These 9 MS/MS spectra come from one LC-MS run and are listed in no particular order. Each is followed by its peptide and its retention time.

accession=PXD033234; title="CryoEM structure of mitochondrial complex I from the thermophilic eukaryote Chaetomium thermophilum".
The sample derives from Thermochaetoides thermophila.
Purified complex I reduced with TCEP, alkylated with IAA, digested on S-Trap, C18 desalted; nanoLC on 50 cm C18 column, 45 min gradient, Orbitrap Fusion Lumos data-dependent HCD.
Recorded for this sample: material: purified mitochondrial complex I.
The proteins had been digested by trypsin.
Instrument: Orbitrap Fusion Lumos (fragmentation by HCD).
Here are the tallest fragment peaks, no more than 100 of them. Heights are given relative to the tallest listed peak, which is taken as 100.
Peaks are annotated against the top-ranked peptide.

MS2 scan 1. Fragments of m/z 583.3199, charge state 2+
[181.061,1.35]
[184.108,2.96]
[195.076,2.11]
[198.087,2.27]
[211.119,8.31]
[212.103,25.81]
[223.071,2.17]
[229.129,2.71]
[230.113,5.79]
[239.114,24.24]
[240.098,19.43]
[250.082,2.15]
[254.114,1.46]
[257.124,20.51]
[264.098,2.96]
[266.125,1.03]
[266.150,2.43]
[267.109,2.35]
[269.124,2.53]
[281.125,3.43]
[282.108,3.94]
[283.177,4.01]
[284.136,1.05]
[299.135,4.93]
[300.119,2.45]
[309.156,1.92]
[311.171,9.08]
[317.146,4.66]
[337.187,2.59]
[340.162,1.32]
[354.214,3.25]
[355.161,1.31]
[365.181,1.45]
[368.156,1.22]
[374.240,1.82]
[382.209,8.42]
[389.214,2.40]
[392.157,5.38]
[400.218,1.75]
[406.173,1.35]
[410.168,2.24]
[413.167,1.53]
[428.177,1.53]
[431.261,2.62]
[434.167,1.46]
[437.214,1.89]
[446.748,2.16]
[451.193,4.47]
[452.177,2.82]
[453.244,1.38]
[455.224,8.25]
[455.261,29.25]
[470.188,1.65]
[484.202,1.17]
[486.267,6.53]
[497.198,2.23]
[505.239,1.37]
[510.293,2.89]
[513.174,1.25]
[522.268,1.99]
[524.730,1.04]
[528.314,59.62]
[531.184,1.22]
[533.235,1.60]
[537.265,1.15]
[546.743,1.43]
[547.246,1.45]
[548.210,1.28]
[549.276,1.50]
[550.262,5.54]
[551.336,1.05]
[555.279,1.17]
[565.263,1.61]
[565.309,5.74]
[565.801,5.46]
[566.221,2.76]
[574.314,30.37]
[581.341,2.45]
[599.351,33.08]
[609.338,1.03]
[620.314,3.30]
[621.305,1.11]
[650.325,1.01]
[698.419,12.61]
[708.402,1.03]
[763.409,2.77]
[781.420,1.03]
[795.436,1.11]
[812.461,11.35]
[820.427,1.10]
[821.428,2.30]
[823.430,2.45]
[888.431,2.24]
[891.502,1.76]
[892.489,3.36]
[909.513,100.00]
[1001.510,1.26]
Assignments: 909.513 y10, 528.314 y6, 599.351 y7, 574.314 p-H2O(2+), 455.261 y10(2+), 212.103 internal-PN, 239.114 b2-H2O, 257.124 b2, 240.098 b2-NH3, 698.419 y8, 812.461 y9, 311.171 internal-PNV, 382.209 internal-PNVA, 550.262 b5-NH3, 451.193 b4-NH3, 892.489 y10-NH3, 620.314 b6-H2O, 184.108 internal-PN-CO, 229.129 a2, 431.261 y5, 269.124 internal-PGGG, 888.431 b10-H2O, 446.748 y10-NH3(2+), 374.240 y4, 549.276 b5-H2O, 340.162 internal-QPN, 1001.510 b11-H2O, 621.305 b6-NH3, 795.436 y9-NH3
Peptide: QQPNVAPGGGLK
Confidence in the match: confident
tR = 26.2 min

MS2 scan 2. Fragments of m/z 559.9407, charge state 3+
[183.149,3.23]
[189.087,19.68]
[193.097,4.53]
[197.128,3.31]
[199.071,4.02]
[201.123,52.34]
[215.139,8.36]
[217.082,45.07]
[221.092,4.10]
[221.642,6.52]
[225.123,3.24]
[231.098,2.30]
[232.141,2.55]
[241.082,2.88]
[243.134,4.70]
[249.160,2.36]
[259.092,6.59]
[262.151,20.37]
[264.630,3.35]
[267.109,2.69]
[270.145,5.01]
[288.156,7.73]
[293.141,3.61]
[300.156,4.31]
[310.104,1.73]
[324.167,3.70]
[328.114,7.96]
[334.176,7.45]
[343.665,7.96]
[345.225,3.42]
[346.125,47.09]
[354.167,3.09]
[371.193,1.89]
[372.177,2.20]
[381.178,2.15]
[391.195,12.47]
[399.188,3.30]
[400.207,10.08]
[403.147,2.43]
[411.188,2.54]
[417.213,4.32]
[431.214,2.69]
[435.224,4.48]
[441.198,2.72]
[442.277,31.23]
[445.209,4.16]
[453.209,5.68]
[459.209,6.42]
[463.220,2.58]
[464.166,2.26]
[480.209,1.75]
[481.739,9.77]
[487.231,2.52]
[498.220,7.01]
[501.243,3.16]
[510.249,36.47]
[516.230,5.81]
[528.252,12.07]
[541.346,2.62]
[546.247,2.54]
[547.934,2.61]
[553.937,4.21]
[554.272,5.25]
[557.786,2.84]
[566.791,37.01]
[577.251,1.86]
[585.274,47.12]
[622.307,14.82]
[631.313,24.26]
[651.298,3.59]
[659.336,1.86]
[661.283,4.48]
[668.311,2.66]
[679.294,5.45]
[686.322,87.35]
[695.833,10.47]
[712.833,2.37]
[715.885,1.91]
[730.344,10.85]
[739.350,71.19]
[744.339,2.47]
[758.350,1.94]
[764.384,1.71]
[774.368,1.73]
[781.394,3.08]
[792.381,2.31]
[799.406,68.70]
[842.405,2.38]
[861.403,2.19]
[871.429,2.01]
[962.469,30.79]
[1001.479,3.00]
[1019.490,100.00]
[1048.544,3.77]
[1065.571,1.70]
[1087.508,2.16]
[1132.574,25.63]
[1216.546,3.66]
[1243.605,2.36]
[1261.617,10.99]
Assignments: 1019.490 y9, 686.322 y6, 739.350 y13(2+), 799.406 y7, 201.123 b2, 585.274 y5, 346.125 internal-SEE, 217.082 internal-SE, 566.791 y10(2+), 510.249 y9(2+), 962.469 y8, 1132.574 y10, 631.313 y11(2+), 262.151 y2, 189.087 internal-SE-CO, 622.307 y11-H2O(2+), 391.195 y3, 528.252 y4, 1261.617 y11, 730.344 y13-H2O(2+), 695.833 y12(2+), 400.207 y7(2+), 481.739 y8(2+), 215.139 internal-LT, 328.114 internal-SEE-H2O, 343.665 y6(2+), 288.156 b3, 334.176 internal-LGY, 259.092 internal-EE, 459.209 internal-LSEE, 554.272 p-H2O(3+) iso1, 270.145 b3-H2O, 243.134 internal-EL, 193.097 internal-GY-CO, 435.224 internal-GYLT, 300.156 internal-ELG, 553.937 p-H2O(3+), 221.092 internal-GY, 199.071 internal-SE-H2O, 293.141 y5(2+), 264.630 y4(2+), 197.128 internal-LT-H2O, 399.188 b4-H2O, 225.123 internal-EL-H2O, 501.243 y9-H2O(2+), 354.167 internal-EEL-H2O, 781.394 y7-H2O, 1001.479 y9-H2O, 241.082 internal-EE-H2O, 557.786 y10-H2O(2+), 267.109 internal-HE, 668.311 y6-H2O, 463.220 internal-ELGY, 1243.605 y11-H2O, 231.098 internal-EE-CO, 372.177 internal-EEL, 861.403 b8-H2O
Peptide: SLSEELGYLTGHESR
Confidence in the match: confident
tR = 39.5 min

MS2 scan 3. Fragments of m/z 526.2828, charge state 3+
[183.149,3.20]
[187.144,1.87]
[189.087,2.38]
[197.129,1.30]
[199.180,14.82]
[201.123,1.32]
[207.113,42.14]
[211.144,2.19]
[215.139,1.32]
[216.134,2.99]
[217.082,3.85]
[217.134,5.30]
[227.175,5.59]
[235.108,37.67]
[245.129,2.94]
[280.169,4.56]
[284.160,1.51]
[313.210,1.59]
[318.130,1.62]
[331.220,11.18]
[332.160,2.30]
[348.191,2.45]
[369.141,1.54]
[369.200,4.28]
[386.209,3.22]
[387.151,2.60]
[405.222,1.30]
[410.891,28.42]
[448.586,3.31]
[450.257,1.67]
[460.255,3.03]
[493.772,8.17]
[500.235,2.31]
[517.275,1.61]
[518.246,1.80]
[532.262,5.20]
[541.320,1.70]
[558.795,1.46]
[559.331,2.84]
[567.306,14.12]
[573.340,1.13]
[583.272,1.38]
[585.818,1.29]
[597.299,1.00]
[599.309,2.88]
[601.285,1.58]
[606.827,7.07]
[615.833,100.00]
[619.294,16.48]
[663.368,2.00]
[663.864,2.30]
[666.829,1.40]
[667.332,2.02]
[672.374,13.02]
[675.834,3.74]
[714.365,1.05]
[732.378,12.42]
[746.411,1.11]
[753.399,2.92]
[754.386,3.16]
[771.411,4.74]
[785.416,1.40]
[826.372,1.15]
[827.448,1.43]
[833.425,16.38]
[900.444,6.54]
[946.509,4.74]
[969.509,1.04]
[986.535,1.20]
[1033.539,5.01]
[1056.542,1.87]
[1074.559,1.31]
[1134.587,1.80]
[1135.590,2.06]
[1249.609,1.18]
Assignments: 619.294 y5, 833.425 y7, 199.180 a2, 732.378 y6, 227.175 b2, 532.262 y4, 1033.539 y9, 946.509 y8, 369.200 y3, 675.834 y12(2+), 1135.590 y10 iso1, 667.332 y12-H2O(2+) iso1, 1134.587 y10, 318.130 internal-TDT, 517.275 y9(2+), 601.285 y5-H2O, 558.795 y10-H2O(2+), 827.448 b8-H2O, 666.829 y12-H2O(2+), 1249.609 y11, 714.365 y6-H2O
Peptide: ILTDTSLTLSYGHR
Confidence in the match: confident
tR = 36.3 min

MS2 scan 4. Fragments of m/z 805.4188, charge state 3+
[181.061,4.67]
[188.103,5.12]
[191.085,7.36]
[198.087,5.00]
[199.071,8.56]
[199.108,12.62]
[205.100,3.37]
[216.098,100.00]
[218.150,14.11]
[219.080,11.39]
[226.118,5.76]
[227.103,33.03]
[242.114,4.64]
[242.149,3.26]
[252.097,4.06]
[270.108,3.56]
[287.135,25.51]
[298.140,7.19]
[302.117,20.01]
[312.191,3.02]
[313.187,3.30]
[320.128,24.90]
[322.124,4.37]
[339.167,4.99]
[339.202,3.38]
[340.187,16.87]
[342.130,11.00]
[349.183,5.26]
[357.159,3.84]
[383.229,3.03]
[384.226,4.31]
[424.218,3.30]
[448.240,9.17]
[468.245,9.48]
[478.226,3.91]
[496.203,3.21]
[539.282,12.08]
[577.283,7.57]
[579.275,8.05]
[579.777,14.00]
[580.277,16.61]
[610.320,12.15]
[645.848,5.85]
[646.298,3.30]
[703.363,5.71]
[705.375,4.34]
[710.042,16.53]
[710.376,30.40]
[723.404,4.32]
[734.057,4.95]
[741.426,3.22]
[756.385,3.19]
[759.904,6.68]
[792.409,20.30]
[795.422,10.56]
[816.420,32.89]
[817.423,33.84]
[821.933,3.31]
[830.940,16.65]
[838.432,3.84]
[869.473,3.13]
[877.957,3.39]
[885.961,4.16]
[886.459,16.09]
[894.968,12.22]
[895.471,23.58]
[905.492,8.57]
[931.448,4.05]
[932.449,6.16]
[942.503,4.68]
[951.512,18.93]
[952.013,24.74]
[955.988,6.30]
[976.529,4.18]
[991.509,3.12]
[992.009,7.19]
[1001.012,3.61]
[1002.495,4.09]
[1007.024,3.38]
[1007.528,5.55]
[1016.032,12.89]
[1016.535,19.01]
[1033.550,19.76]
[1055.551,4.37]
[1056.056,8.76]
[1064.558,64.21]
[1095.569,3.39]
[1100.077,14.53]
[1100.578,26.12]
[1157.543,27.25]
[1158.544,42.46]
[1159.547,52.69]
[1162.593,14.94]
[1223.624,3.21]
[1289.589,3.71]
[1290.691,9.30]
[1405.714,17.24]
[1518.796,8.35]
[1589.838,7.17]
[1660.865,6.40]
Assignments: 216.098 b2, 1064.558 y20(2+), 227.103 internal-PE, 710.376 y20(3+) iso1, 1100.578 y21(2+) iso1, 287.135 b3, 952.013 y18(2+) iso1, 895.471 y17(2+) iso1, 792.409 y7, 1033.550 y10, 1016.535 y19(2+) iso1, 951.512 y18(2+), 1405.714 y13, 340.187 internal-PEI, 830.940 y16(2+), 710.042 y20(3+), 886.459 y17-NH3(2+), 1162.593 y11, 1100.077 y21(2+), 218.150 y2, 1016.032 y19(2+), 199.108 internal-PE-CO, 894.968 y17(2+), 610.320 internal-PEIQAA, 539.282 internal-PEIQA, 795.422 y15(2+), 468.245 internal-PEIQ, 1290.691 y12, 448.240 y4, 1056.056 y20-H2O(2+) iso1, 905.492 y8, 199.071 b2-NH3, 1518.796 y14, 577.283 y5, 298.140 internal-APE, 1589.838 y15, 759.904 y14(2+), 1660.865 y16, 645.848 y12(2+), 703.363 y13(2+), 1007.528 y19-NH3(2+), 188.103 a2, 198.087 b2-H2O, 942.503 y18-H2O(2+), 1055.551 y20-H2O(2+), 705.375 y6, 384.226 internal-IQAA, 976.529 y9, 885.961 y17-H2O(2+), 270.108 b3-NH3, 1007.024 y19-H2O(2+), 821.933 y16-H2O(2+), 313.187 internal-IQA, 242.149 internal-IQ, 496.203 b5-NH3
Peptide: TNAPEIQAAIDKEGAISKETEAK
Confidence in the match: confident
Probably co-isolated: SMTMPEDPQIESSR (2+, m/z 804.36): 219.080 b2, 320.128 b3, 349.183 y3, 478.226 y4, 816.420 y7, 931.448 y8, 1157.543 y10
tR = 33.1 min

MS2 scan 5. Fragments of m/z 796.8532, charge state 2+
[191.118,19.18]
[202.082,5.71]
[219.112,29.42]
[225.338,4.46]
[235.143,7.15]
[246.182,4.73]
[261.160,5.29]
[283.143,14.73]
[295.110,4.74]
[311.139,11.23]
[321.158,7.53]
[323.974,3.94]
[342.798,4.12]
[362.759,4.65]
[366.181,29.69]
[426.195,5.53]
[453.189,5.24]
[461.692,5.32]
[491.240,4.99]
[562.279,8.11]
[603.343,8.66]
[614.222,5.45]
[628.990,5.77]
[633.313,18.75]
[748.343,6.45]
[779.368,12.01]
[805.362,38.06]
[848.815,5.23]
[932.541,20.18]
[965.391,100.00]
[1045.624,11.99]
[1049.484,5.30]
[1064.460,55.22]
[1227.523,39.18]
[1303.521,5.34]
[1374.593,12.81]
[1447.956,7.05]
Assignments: 965.391 y9, 1064.460 y10, 1227.523 y11, 805.362 y8, 366.181 b3, 219.112 b2, 191.118 a2, 633.313 y6, 283.143 internal-FY-CO, 1374.593 y12, 311.139 internal-FY, 562.279 y5, 748.343 y7, 491.240 y4
Peptide: AFFYVC[Carbamidomethyl]GDAANMAR
Confidence in the match: confident
tR = 40.4 min

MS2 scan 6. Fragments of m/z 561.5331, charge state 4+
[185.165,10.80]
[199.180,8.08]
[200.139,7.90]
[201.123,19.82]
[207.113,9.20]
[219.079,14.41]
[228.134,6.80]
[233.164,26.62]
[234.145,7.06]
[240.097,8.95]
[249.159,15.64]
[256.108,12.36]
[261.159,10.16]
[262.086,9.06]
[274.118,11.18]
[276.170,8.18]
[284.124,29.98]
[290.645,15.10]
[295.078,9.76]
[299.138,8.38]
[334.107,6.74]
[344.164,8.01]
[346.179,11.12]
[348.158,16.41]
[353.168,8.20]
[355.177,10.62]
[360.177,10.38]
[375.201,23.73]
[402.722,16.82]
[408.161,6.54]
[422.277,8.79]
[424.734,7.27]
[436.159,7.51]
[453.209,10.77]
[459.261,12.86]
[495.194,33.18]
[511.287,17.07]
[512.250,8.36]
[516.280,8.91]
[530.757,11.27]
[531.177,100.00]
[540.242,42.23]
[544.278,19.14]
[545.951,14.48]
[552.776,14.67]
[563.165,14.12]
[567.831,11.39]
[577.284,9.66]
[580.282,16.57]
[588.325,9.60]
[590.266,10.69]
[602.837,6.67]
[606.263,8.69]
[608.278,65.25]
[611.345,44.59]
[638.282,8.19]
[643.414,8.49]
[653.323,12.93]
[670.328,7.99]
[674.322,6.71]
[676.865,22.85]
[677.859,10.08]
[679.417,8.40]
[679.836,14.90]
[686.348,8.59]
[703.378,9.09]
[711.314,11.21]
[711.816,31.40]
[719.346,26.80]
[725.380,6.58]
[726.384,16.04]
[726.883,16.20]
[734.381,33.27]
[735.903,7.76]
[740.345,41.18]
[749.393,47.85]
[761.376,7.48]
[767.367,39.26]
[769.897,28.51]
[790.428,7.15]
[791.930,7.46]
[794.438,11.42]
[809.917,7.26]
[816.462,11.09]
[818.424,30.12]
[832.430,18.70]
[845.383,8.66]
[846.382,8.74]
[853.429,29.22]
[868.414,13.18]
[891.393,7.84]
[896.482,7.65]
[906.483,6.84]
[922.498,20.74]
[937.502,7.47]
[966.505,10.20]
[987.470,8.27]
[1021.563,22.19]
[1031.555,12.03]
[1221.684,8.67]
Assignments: 608.278 b5, 611.345 y10(2+), 734.381 y12(2+), 495.194 b4, 818.424 y14(2+), 284.124 internal-PAD, 769.897 y13(2+), 676.865 y11(2+), 1021.563 y8, 922.498 y7, 201.123 b2, 544.278 b5-CH4SO, 511.287 y8(2+), 580.282 a5, 348.158 b3, 545.951 y14(3+), 794.438 y6, 567.831 y9(2+), 590.266 b5-H2O, 422.277 y3, 1221.684 y10, 679.417 y5, 891.393 b8, 809.917 y14-NH3(2+), 334.107 internal-DMS, 602.837 y10-NH3(2+), 725.380 y12-H2O(2+), 408.161 internal-LM[Oxidation]M[Oxidation]
Peptide: SLM[Oxidation]M[Oxidation]LPADMSLVQDKEFKK
Confidence in the match: confident
tR = 37.1 min

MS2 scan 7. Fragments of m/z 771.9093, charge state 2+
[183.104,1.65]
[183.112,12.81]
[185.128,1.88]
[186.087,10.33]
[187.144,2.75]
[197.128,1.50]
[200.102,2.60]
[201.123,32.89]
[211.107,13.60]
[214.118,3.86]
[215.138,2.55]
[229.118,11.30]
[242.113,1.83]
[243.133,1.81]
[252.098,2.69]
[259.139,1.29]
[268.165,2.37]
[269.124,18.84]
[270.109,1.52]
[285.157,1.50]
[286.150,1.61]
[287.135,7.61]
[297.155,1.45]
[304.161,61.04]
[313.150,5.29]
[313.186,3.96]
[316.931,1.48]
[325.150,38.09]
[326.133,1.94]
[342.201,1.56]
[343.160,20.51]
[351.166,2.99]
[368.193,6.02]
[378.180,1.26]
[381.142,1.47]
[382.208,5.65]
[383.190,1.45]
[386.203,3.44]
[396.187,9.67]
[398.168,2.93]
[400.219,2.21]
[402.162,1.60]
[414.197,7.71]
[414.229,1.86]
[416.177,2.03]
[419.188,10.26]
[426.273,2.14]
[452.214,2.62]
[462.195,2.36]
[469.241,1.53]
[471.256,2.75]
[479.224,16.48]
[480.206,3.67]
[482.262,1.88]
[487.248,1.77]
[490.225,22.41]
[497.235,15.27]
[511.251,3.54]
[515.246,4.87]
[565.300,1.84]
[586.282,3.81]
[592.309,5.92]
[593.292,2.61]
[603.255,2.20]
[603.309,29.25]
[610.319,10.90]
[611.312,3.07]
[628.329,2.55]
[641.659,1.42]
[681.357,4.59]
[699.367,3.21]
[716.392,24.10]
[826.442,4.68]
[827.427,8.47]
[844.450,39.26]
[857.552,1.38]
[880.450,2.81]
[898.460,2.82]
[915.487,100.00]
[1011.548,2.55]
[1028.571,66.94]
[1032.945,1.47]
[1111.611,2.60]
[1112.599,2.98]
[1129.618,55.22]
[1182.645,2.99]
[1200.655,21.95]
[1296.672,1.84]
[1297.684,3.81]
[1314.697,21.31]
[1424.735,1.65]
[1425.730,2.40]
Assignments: 915.487 y8, 1028.571 y9, 304.161 y2, 1129.618 y10, 844.450 y7, 325.150 b3-H2O, 201.123 a2, 603.309 y5, 716.392 y6, 490.225 y4, 1200.655 y11, 1314.697 y12, 343.160 b3, 497.235 b5-H2O, 211.107 b2-H2O, 229.118 b2, 610.319 b6-H2O, 186.087 internal-NA, 419.188 y3, 396.187 b4-H2O, 827.427 b8, 414.197 b4, 287.135 y2-NH3, 515.246 b5, 826.442 y7-H2O, 681.357 b7-H2O, 313.186 internal-LAQ, 214.118 internal-VN, 586.282 y5-NH3, 1297.684 y12-NH3, 386.203 a4, 699.367 b7, 1182.645 y11-H2O, 1112.599 y10-NH3, 898.460 y8-NH3, 187.144 internal-TL-CO, 200.102 internal-AQ, 1111.611 y10-H2O, 628.329 b6, 215.138 internal-TL, 1011.548 y9-NH3, 400.219 internal-NATL, 426.273 internal-LAQI, 326.133 b3-NH3, 185.128 internal-LA, 487.248 a5, 286.150 y2-H2O, 402.162 y3-NH3, 197.128 internal-TL-H2O, 285.157 internal-VNA
Peptide: EVNATLAQILADER
Confidence in the match: confident
tR = 44.0 min

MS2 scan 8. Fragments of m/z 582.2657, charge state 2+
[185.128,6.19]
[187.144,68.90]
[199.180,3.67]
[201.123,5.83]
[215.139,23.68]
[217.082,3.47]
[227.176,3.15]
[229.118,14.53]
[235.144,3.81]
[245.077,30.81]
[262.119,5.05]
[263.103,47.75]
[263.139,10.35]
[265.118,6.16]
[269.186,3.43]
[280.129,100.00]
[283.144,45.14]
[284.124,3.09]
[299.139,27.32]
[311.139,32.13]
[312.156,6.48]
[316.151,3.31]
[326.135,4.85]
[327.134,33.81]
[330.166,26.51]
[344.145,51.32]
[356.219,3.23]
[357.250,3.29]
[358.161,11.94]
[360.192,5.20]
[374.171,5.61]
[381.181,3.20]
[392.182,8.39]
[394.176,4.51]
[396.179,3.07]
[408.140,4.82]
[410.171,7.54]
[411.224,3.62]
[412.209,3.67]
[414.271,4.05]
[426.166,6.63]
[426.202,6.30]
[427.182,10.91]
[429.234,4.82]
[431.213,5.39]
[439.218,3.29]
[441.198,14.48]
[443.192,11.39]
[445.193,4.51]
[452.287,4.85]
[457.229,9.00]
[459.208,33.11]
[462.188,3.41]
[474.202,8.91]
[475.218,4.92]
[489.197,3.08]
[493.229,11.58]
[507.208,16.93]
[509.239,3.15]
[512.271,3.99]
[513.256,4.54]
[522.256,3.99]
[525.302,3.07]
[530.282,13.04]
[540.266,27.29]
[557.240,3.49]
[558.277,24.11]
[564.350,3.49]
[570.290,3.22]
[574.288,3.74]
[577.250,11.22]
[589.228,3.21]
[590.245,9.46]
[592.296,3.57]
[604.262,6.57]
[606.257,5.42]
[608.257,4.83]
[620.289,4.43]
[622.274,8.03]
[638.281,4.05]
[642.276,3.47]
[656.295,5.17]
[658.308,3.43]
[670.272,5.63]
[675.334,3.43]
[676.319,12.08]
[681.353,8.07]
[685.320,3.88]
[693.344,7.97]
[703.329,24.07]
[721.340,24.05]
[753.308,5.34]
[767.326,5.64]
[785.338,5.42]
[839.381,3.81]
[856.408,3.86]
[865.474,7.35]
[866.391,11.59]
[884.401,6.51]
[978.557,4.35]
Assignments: 280.129 y2, 187.144 a2, 344.145 internal-DEV, 263.103 y2-NH3, 283.144 internal-YF-CO, 327.134 internal-YY, 459.208 b4, 311.139 internal-YF, 245.077 internal-DE, 299.139 internal-YY-CO, 540.266 b5-H2O, 330.166 b3, 558.277 b5, 703.329 b6-H2O, 721.340 b6, 215.139 b2, 507.208 internal-DEVY, 229.118 internal-LD, 441.198 b4-H2O, 530.282 a5, 358.161 internal-LDE, 866.391 b7-H2O, 443.192 y3, 263.139 internal-VY, 457.229 internal-LDEV, 474.202 internal-YYF, 392.182 internal-EVY, 693.344 a6, 426.166 y3-NH3, 884.401 b7, 312.156 b3-H2O, 426.202 internal-VYY, 201.123 internal-LD-CO, 374.171 internal-EVY-H2O, 606.257 y4, 431.213 a4, 262.119 y2-H2O, 326.135 internal-DEV-H2O, 856.408 a7, 235.144 internal-VY-CO, 217.082 internal-DE-CO, 589.228 y4-NH3
Peptide: TLDEVYYFN
Confidence in the match: confident
tR = 44.0 min

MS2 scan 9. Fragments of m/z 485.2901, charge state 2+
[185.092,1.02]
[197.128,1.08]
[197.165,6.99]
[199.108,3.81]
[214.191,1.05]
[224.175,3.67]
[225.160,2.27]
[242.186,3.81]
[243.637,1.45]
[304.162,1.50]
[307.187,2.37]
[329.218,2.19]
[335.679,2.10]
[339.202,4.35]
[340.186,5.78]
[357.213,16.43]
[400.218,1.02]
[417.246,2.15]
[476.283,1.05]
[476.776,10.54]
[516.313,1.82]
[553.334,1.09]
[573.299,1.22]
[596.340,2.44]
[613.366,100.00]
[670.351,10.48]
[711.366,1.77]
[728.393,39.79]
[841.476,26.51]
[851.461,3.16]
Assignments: 613.366 y5, 728.393 y6, 841.476 y7, 357.213 b3, 476.776 p-NH3(2+), 340.186 b3-NH3, 339.202 b3-H2O, 242.186 b2, 224.175 b2-H2O, 596.340 y5-NH3, 307.187 y5(2+), 225.160 b2-NH3, 329.218 a3, 417.246 y3, 516.313 y4, 711.366 y6-NH3, 304.162 y2, 553.334 b5, 197.128 internal-PV, 214.191 a2, 476.283 p-H2O(2+), 400.218 y3-NH3
Peptide: KLDPVLER
Confidence in the match: confident
tR = 27.2 min